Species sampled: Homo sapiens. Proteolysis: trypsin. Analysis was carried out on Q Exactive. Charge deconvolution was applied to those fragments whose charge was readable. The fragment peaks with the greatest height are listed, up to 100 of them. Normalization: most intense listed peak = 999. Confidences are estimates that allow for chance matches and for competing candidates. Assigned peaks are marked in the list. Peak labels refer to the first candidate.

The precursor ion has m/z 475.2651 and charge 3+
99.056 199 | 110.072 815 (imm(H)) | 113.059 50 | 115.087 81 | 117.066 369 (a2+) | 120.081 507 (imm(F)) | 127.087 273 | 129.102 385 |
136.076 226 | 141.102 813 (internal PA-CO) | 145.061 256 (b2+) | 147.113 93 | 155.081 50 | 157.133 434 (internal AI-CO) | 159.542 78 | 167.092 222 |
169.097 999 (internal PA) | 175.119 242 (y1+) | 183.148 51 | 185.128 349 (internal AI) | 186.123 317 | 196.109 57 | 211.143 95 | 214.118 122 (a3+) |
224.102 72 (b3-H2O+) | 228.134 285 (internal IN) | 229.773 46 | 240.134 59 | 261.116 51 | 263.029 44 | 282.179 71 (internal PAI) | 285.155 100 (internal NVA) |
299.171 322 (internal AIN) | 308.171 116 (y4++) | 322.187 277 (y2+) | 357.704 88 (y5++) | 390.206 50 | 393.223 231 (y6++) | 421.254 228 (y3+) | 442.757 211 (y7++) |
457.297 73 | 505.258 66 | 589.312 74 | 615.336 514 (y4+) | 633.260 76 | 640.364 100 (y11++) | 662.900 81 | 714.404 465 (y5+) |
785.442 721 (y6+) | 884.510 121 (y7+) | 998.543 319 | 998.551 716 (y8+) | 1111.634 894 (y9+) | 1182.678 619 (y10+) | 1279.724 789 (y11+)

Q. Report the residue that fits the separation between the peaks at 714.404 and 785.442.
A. The difference is 71.038, which corresponds to alanine (A), residue mass 71.037.

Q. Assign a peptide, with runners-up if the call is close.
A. GSPAINVAVH[Carbamidomethyl]VFR
Chance of being right: 90%